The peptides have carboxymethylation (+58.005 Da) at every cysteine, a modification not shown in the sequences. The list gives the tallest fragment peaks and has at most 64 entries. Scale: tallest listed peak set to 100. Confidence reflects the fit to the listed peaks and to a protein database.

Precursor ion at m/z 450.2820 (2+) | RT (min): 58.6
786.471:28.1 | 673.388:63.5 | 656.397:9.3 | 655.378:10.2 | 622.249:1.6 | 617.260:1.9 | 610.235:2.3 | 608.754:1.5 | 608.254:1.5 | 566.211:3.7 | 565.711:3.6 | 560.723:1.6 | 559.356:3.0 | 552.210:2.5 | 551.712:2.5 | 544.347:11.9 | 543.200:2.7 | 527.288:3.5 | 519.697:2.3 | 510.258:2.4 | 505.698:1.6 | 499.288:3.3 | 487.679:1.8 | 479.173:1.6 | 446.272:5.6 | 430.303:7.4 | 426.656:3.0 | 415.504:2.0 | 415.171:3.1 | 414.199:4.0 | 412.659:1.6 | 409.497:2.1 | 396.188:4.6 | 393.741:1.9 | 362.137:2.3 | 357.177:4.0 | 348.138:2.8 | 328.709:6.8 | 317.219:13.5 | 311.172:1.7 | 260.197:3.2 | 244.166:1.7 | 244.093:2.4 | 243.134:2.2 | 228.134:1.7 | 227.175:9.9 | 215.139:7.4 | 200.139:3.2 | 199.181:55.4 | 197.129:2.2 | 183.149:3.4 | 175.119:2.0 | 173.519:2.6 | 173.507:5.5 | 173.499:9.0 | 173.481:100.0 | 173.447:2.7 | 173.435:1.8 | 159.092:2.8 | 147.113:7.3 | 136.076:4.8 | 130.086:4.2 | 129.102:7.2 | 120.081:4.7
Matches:
* LLENIGLK (near certain, 99%)
Elemental formula: C41H74N10O12
Share of listed intensity explained: 52%
Protein: Collagen alpha-1(VII) chain (COL7A1, A0A8D1EJ20)
Residues: 1941-1948
Protein's organism: Sus scrofa
Observed mass: 898.549 Da
Residues whose order the peaks leave open: none
Peak identities: 129.10: y1-H2O; 130.09: y1-NH3; 147.11: y1; 199.18: a2; 200.14: internal-NI-CO; 215.14: internal-LE-CO; 227.18: b2; 228.13: internal-NI; 243.13: internal-LE; 244.09: internal-EN; 260.20: y2; 317.22: y3; 357.18: internal-LEN; 393.74: y7++; 414.20: internal-ENIG; 430.30: y4; 544.35: y5; 655.38: y6-H2O; 673.39: y6; 786.47: y7

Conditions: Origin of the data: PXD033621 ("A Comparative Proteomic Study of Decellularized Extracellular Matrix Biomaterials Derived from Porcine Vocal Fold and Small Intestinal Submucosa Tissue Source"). The specimen is from Sus scrofa. The study compares the proteomes of decellularized extracellular matrix (dECM) biomaterials from two porcine tissue sources. Native vocal fold tissue, vocal fold dECM, and a commercial small intestinal submucosa dECM were each analysed in six runs. The sample: material: vocal fold; treatment: decellularized. Peptides were generated by digestion with trypsin. Spectrometer: Orbitrap Fusion.